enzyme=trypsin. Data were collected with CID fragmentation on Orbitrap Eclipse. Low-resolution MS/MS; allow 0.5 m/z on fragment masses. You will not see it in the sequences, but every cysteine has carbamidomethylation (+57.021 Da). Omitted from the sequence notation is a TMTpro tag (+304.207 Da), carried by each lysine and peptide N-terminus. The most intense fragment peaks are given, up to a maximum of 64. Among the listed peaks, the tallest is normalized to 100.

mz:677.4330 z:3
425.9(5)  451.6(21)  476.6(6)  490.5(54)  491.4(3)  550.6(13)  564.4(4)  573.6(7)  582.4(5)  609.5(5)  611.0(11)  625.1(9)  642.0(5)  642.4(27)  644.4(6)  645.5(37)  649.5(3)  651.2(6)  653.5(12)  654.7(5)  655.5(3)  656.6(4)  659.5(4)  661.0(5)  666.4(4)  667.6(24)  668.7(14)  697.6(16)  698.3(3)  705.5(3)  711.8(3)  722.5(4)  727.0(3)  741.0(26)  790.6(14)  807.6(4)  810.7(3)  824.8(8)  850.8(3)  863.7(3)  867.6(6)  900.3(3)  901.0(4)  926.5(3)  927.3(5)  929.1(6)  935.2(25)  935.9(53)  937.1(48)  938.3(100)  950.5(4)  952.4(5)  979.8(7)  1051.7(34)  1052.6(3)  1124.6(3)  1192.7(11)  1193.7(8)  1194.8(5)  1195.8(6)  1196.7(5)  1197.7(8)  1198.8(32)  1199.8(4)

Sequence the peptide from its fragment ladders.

The precursor is at m/z 677.4330, its charge is 3+, and its neutral mass is 2029.277 Da.

In the y series, reading runs from the C-terminus and begins at water plus a proton (19.018):
y1 451.6: +432.6 = K(+304.21)
y2 550.6: +99.0 = V
y3 697.6: +147.0 = F
y4 810.7: +113.1 = L/I
y5 867.6: +56.9 = G
y7 1051.7: +184.1 = perhaps A + L/I, or P + S (order unknown)
Gap between the last y ion and the whole peptide (MH+): 978.6 = residues left unassigned

b series, read from the N-terminus, beginning at a proton (1.007):
b2 850.8: +849.8 = perhaps K(+304.21) + L/I, after taking off the terminal +304.21 (order unknown)
b3 979.8: +129.0 = E

Reading, N- to C-terminus: [849.8]E[184.1]GLFVK (unresolved stretches are given as masses). L = Leu or Ile.

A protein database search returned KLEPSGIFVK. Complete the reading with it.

849.8 Da is (tmtpro)-K(tmtpro)L, whose residues add up to 849.593.
184.1 Da is PS, whose residues add up to 184.085.
The whole peptide comes to 2029.276 Da, against 2029.277 measured.

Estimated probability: 99%
Matched peaks: 451.6 (y1) | 490.5 (b3++) | 550.6 (y2) | 611.0 (b6++) | 667.6 (b7++) | 697.6 (y3) | 741.0 (b8++) | 790.6 (b9++) | 810.7 (y4) | 850.8 (b2) | 867.6 (y5) | 979.8 (b3) | 1051.7 (y7) | 1052.6 (y7 iso1)